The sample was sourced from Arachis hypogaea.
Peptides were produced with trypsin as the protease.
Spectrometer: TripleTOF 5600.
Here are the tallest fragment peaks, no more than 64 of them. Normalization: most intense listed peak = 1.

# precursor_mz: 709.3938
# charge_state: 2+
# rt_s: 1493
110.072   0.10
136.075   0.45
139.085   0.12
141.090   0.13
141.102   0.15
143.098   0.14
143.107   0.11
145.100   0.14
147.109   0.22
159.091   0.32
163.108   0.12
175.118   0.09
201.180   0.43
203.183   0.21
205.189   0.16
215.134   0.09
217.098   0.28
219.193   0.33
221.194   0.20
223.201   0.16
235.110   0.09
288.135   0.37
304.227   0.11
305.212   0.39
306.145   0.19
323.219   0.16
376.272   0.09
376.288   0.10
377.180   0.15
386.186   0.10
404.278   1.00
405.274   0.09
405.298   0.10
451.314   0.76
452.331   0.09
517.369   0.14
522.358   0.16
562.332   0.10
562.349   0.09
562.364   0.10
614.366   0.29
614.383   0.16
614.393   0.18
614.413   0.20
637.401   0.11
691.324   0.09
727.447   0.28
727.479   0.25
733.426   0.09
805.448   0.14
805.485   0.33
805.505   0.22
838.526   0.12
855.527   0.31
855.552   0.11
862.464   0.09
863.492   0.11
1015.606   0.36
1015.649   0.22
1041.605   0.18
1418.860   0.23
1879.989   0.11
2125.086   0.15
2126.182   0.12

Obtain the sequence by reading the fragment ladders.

The precursor at m/z 709.3938, charge 2+, has a neutral mass of 1416.773 Da.

The y series goes from the C-terminus, and its starting value is water plus a proton (19.018):
y1 451.314: +432.296 = K(+304.21)
y2 614.383: +163.069 = Y
y3 727.479: +113.096 = L/I
y4 855.527: +128.048 = Q
y5 1041.605: +186.078 = W
From the end of the y ladder to the whole peptide (MH+): 376.18 = a stretch of undetermined residues

b ladder, starting at 1.007 for a proton, read from the N-terminus:
b2 235.110: +234.103 = possibly A + Y, or F + S, or H + P
b3 306.145: +71.035 = A
b4 377.180: +71.035 = A
b6 691.324: +314.144 = possibly Q + W
Last b ion to MH+ minus water: 708.45 = a stretch of undetermined residues

These steps get as far as <gap 234.103>AAWQLYK(itraq8), leaving the gaps open. Any L could be I.

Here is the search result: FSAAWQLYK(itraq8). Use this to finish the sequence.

234.103: FS, 234.100 by calculation
Its calculated mass is 1416.771 Da, and the precursor gives 1416.773.

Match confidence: confident
Peak annotations: 451.314 (y1) | 614.383 (y2) | 727.479 (y3) | 855.527 (y4) | 1041.605 (y5) | 235.110 (b2) | 306.145 (b3) | 377.180 (b4) | 691.324 (b6) | 217.098 (b2-H2O) | 288.135 (b3-H2O) | 386.186 (AWQ internal) | 136.075 (Y immonium) | 159.091 (W immonium) | 305.212 (whole tag)